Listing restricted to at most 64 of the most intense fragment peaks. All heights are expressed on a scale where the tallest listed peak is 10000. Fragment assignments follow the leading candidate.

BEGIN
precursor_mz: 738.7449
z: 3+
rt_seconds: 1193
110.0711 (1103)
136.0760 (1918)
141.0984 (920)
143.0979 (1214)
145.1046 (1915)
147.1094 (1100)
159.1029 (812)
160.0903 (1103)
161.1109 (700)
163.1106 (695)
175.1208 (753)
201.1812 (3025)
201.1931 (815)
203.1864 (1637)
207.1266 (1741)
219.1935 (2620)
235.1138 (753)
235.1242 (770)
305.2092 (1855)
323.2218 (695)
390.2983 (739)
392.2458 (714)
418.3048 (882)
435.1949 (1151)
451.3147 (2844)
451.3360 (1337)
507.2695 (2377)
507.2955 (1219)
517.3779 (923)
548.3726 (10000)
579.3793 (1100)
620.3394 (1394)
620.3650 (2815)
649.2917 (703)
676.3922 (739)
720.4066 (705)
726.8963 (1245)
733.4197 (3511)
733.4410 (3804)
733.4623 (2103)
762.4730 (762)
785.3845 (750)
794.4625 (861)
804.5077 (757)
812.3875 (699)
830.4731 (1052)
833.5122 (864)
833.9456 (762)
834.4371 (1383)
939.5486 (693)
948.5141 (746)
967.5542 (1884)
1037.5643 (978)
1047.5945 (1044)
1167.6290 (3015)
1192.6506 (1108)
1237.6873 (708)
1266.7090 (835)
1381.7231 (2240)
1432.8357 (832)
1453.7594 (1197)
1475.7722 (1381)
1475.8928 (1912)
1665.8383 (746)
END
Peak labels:
110.0711 imm. H
392.2458 b1
451.3147 y1
507.2695 b2
548.3726 y2
620.3650 b3
649.2917 internal-PHAEVD
726.8963 b11^2
733.4410 b4
762.4730 y4
833.5122 y5
833.9456 b13^2
948.5141 y6
967.5542 b6
1047.5945 y7
1167.6290 b8
1266.7090 b9
1381.7231 b10
Peptide call: [iTRAQ8plex]-SDLLPHAEVDAVDPK[iTRAQ8plex] (0.99)
Mods: an iTRAQ 8-plex tag on the N-terminus and an iTRAQ 8-plex tag on K15; Chemical formula: C84[13C]14H160N24[15N]2O31; Monoisotopic mass: 2213.2153 Da; Precursor error: -1.1 ppm; Share of listed intensity explained: 40%; Backbone bonds with an ion: 11 of 14; Order taken from the database: P5-H6, A7-E8, V12-D13

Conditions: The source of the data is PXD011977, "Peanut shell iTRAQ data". Sample: Arachis hypogaea. Conditions of this sample: run type: fraction series; material: shell; extract: high-pH reversed-phase peptide fraction; itraq channels: mixed treatment conditions. Enzyme: trypsin. Tandem mass spectra were obtained on TripleTOF 5600.